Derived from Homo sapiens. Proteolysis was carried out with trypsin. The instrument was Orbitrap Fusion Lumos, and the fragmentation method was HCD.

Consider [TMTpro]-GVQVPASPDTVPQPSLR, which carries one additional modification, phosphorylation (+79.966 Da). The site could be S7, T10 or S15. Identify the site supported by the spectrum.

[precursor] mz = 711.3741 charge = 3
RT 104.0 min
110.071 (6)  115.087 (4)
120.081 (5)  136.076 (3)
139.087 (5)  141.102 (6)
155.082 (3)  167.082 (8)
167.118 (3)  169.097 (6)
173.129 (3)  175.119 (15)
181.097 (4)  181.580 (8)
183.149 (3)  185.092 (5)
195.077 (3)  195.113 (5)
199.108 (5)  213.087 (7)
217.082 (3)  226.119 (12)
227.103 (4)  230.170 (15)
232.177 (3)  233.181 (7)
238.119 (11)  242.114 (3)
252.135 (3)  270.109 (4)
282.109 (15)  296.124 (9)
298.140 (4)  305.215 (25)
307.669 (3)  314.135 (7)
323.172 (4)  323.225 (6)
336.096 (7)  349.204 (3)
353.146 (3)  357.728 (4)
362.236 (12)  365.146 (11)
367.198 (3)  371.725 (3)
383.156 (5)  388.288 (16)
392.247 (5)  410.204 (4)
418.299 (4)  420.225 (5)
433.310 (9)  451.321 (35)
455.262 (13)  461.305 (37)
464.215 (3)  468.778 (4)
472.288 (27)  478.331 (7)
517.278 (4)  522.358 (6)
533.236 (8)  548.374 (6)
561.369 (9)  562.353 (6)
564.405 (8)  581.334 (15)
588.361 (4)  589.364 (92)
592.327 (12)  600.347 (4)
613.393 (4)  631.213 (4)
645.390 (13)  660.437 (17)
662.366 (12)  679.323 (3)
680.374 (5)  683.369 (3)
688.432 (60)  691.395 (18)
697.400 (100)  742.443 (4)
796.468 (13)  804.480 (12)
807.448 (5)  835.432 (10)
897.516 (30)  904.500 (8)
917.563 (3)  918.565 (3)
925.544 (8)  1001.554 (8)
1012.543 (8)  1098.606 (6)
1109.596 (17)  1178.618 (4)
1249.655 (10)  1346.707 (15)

The peptide is [TMTpro]-GVQVPAS[Phospho]PDTVPQPSLR, with the modification on S7. Placement on S7 fits y8 at 897.516, y9 at 1012.543 and y10 at 1109.596; placement on T10 does not. It is S7, and not S15, that fits y4 at 472.288, y6 at 697.400 and y8 at 897.516.

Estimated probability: 99%
Labelled peaks: y1 +R 175.119; y4 +PSL 472.288; y5 +Q 600.347; y6 +P 697.400; y6^2+ 349.204; y7 +V 796.468; y8 +T 897.516; y9 +D 1012.543; y10 +P 1109.596; b1 +[TMTpro]-G 362.236; b2 +V 461.305; b3 +Q 589.364; b4 +V 688.432; y4-NH3 455.262; y6-NH3 680.374; y11-H3PO4 1178.618; y12-H3PO4 1249.655; y13-H3PO4 1346.707; b7-H3PO4 925.544; a2 433.310; a3 561.369; a4 660.437; int PA-CO 141.102; int PS-H2O 167.082; int PA 169.097; int PS 185.092; int PD 213.087; int DT 217.082; int PQ 226.119; int PDT-H2O 296.124; int PDT 314.135; int PQP 323.172; int PAS[Phospho] 336.096; int PQPS 410.204; intact tag 305.215